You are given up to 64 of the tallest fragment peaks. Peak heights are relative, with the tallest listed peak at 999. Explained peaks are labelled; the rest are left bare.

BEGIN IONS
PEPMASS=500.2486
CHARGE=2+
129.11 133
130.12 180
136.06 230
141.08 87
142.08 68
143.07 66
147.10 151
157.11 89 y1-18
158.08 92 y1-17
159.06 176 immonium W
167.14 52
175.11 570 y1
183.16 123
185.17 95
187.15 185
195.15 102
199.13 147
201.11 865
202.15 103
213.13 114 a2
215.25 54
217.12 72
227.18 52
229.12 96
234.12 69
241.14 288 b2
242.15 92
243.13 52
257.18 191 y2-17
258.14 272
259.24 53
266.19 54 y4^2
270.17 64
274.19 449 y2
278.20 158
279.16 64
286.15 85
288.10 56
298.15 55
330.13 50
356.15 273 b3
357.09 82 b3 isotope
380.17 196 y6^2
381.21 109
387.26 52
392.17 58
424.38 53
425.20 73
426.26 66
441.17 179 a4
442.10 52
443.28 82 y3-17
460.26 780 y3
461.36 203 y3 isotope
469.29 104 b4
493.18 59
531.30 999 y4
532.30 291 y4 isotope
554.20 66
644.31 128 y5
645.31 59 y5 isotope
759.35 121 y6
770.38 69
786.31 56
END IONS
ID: [Ammonia-loss]-QEDLAWVR
Assignment confidence: secure, 99%
Chemical formula: C45H66N12O14
Precursor error: +0.5 ppm
Taxon: Mus musculus
Measured neutral mass: 998.483 Da

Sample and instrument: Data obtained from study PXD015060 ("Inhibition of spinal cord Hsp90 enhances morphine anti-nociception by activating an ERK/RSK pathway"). The sample was prepared from Mus musculus. Experimental condition: material: spinal cord lysate; extract: SDS-PAGE gel slice, in-gel trypsin digest. MS used: Orbitrap Fusion Lumos. MS2 resolution: low (0.5 m/z tolerance).